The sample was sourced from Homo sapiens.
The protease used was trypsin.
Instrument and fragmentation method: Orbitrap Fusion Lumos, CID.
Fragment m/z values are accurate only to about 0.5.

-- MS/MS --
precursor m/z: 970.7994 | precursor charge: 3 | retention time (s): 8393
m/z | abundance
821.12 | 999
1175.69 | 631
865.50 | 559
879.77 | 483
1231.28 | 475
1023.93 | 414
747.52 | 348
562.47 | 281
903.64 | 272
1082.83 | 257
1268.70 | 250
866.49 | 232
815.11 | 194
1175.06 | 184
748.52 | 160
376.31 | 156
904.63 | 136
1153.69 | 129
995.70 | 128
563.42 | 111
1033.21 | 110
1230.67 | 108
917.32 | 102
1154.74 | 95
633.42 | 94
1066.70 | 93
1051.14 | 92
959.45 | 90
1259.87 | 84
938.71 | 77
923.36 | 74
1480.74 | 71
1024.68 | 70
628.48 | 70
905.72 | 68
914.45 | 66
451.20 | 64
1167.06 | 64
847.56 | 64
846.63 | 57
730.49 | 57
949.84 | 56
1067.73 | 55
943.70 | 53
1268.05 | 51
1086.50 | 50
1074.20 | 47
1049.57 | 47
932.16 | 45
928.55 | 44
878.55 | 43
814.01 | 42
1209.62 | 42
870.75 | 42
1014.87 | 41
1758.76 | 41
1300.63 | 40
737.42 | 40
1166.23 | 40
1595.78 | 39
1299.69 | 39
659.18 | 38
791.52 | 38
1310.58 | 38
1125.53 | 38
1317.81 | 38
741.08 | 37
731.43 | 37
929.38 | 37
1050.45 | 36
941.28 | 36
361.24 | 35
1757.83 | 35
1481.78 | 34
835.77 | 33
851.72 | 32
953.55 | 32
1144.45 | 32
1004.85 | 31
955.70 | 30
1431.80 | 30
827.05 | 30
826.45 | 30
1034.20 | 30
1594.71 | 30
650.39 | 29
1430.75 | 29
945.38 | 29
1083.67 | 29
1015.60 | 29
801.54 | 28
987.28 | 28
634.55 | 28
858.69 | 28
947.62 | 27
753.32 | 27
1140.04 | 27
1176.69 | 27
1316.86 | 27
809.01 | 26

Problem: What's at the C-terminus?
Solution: K, that is, lysine.

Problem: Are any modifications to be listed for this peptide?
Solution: Yes, it is modified: a TMT 6/10/11-plex tag on the N-terminus, carbamidomethylation on C9 and a TMT 6/10/11-plex tag on K22.

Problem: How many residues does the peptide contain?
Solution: It contains 22 residues.

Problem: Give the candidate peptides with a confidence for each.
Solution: (tmt)-DSMSSQPSC(cam)TGLNYSYGVNAWK(tmt)
P(correct): 99%
Close rivals: none in contention

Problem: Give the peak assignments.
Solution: y1 376.31; y2 562.47; y3 633.42; y3 M+1 634.55; b4 650.39; y4-NH3 730.49; b5 737.42; b12++ 741.08; y4 747.52; y4 M+1 748.52; y5 846.63; b6-H2O 847.56; y13++ 851.72; b6 865.50; b6 M+1 866.49; b14++ 879.77; y6 903.64; y6 M+1 904.63; b16-H2O++ 995.70; y16++ or b17-H2O++ 1023.93; b17++ 1033.21; b8 1049.57; b8 M+1 1050.45; y7 1066.70; y7 M+1 1067.73; b18++ 1082.83; y8 1153.69; y8 M+1 1154.74; b9 1209.62; y20-H2O++ 1231.28; b10 1310.58; y9 1316.86; y10 1430.75; y10 M+1 1431.80; b12 1480.74; b12 M+1 1481.78; b13 1594.71; b14 1757.83; b14 M+1 1758.76